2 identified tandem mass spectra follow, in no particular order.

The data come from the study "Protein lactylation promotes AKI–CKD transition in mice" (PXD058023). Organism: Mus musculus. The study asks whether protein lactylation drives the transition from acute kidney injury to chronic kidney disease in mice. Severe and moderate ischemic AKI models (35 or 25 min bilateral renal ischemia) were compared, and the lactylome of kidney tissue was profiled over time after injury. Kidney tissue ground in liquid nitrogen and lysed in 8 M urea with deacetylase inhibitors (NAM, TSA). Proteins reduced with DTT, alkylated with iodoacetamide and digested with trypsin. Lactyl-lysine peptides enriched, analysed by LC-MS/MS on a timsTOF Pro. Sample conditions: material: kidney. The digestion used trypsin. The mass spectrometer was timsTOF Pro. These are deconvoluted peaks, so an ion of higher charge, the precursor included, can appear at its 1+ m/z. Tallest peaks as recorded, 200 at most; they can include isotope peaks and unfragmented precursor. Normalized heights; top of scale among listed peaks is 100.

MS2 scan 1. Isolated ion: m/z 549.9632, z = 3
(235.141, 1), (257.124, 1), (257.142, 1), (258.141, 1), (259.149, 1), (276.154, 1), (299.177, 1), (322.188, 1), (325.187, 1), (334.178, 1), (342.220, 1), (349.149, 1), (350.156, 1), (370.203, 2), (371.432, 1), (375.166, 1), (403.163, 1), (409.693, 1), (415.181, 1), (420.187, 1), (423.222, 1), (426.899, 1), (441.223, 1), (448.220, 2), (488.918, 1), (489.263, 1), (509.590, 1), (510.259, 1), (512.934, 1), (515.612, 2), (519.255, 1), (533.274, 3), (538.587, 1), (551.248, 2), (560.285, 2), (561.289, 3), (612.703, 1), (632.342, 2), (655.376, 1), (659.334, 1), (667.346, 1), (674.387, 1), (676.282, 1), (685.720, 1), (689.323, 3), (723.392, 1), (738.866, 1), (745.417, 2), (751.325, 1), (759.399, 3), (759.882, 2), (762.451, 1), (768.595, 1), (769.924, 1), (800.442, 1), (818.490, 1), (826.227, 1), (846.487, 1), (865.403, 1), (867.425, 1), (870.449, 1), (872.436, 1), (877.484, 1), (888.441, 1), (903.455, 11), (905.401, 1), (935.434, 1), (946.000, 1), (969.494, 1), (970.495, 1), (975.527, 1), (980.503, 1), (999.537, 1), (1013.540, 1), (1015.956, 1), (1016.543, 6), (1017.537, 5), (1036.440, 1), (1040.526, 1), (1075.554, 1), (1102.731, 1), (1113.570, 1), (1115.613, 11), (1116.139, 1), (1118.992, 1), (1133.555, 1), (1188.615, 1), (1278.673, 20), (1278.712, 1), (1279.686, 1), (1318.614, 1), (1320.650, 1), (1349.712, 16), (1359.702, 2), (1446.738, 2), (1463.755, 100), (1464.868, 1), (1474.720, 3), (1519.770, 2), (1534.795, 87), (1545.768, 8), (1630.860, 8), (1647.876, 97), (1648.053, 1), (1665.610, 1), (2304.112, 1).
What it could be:
  IANAYVIK[hydroxyisobutyryl]EHFEK: 90%
Explained intensity: 82%
Bonds covered: 11 of 12
Precursor neutral mass: 1646.868 Da
Interpreted peaks: y2 at 276.15, y3 at 423.22, y4 at 560.29, y5 at 689.32, y6 at 903.46, y7 at 1016.54, y8 at 1115.61, y9 at 1278.67, y10 at 1349.71, y11 at 1463.76, y12 at 1534.80, b5 at 533.27, b6 at 632.34, b7 at 745.42, y11-NH3 at 1446.74, parent at 1647.88, internal-ANA at 257.12, internal-AYV at 334.18, internal-NAY at 349.15, internal-ANAY at 420.19, internal-NAYV at 448.22, y7 13C at 1017.54, y9 13C at 1279.69

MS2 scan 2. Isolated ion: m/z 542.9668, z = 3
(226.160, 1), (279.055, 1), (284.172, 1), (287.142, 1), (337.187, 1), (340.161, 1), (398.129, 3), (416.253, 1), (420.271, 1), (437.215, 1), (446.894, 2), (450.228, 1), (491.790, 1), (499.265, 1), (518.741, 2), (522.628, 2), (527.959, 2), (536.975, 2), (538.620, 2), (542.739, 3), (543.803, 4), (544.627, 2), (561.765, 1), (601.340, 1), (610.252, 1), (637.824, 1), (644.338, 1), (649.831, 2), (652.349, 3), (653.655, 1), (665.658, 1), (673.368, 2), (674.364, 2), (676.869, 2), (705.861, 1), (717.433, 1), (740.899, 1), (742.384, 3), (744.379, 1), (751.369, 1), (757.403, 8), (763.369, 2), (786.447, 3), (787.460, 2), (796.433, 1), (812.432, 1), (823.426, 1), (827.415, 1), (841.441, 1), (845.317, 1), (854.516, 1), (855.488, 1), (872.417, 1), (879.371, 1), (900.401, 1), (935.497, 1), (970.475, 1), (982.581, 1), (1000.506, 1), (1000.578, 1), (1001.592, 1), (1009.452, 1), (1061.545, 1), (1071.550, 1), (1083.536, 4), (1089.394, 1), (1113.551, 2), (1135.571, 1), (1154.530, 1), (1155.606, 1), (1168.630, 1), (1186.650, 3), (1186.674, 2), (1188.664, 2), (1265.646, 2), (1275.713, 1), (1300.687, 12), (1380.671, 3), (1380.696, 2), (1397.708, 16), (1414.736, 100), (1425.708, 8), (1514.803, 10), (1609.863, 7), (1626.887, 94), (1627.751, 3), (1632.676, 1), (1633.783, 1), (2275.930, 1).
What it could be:
  LVNNGEK[hydroxyisobutyryl]LEFLHK: 85%
Explained intensity: 67%
Bonds covered: 9 of 12
Precursor neutral mass: 1625.879 Da
Interpreted peaks: y2 at 284.17, y5 at 673.37, y5 2+ at 337.19, y6 at 786.45, y7 at 1000.58, y9 at 1186.65, y10 at 1300.69, y11 at 1414.74, y12 2+ at 757.40, b7 at 841.44, b12 2+ at 740.90, y7-H2O at 982.58, y7-H2O 2+ at 491.79, y9-H2O at 1168.63, y11-NH3 at 1397.71, b7-H2O at 823.43, parent at 1626.89